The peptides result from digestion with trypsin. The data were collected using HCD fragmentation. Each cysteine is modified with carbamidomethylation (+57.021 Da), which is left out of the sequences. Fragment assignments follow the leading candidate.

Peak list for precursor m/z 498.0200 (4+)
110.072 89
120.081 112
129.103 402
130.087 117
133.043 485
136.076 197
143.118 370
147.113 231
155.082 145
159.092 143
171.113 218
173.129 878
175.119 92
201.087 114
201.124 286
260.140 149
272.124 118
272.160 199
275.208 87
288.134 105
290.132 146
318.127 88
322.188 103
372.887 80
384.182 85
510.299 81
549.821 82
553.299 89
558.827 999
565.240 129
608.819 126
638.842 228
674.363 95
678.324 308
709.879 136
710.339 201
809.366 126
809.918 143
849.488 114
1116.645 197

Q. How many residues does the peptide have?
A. Its length is 19 residues.

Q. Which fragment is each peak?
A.
147.113 → y1 +K
275.208 → y2 +K
849.488 → y7
510.299 → y9²⁺ +GI
1116.645 → y10 +P
558.827 → y10²⁺
372.887 → y10³⁺
638.842 → y11²⁺ +C
674.363 → y12²⁺ +A
709.879 → y13²⁺ +A
809.918 → y15²⁺ +AE
201.124 → b2 +SI
272.160 → b3 +A
129.103 → y1-H2O
130.087 → y1-NH3
549.821 → y10-H2O²⁺
553.299 → b6-H2O
173.129 → a2
143.118 → internal-AV-CO
155.082 → internal-PG
171.113 → internal-AV
201.087 → internal-AE
272.124 → internal-AEA
133.043 → Imm-C(cam)

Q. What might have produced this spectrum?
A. SIAVAEAACPGITDKMVKK [near certain, 99%]

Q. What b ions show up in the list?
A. b2 and b3.

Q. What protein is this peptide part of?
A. Serine/threonine-protein kinase 26 (STK26, Q9P289), residues 384 to 402.